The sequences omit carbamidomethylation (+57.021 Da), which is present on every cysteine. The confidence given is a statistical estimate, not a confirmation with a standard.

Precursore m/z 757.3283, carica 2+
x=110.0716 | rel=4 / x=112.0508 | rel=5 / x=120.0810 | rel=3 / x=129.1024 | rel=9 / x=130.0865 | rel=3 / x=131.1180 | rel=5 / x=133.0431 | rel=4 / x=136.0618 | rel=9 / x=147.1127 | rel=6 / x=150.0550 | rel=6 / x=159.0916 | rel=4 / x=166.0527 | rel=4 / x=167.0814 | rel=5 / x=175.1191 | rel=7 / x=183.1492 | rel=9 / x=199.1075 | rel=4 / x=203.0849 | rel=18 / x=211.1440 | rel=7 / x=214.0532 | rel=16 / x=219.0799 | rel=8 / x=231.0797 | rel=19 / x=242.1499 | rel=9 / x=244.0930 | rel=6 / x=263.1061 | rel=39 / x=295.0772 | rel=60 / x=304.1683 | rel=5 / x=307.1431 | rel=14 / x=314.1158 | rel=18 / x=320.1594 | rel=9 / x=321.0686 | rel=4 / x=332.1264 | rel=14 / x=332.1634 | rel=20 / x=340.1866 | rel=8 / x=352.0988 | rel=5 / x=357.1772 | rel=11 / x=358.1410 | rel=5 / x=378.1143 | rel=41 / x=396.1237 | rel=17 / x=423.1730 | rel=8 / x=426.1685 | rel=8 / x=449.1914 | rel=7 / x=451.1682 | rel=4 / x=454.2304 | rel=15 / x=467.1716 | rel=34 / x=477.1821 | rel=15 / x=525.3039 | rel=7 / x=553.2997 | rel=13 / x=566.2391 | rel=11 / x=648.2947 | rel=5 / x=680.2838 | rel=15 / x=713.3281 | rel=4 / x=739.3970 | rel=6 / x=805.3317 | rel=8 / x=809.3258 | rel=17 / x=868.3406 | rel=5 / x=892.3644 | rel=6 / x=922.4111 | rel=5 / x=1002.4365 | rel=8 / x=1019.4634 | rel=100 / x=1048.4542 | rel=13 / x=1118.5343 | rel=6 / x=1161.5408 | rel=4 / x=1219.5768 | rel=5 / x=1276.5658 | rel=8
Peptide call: M(ox)M(ox)TVPLENVCCK, 50%; alternatively M(ox)M(ox)TVPIENVCCK, 50%
Mass alone cannot separate the I and L versions.
Explained peaks (best match):
1019.4634 y8
295.0772 b2
378.1143 b3-H2O
467.1716 y3
231.0797 b2-CH4SO
396.1237 b3
809.3258 y6
454.2304 int PLEN
680.2838 y5
477.1821 b4-H2O
332.1264 b3-CH4SO
307.1431 y2
553.2997 int PLENV
357.1772 int LEN
566.2391 y4
183.1492 int PL-CO
129.1024 y1-H2O
1002.4365 y8-NH3
340.1866 int PLE
211.1440 int PL
1118.5343 y9
147.1127 y1
244.0930 int EN
1219.5768 y10
922.4111 y7
321.0686 int CC
713.3281 int PLENVC
133.0431 immonium C(cam)
130.0865 y1-NH3

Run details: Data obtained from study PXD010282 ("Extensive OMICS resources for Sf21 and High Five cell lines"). Organisms in this study: Spodoptera frugiperda and Trichoplusia ni. Sample details: strain: Sf21; material: cells; extract: tryptic peptides, high pH reversed-phase prefractionated; method: MaxQuant Andromeda peak list, HCD FTMS. Digest: trypsin. Note that fragments of known charge are reported as if singly charged.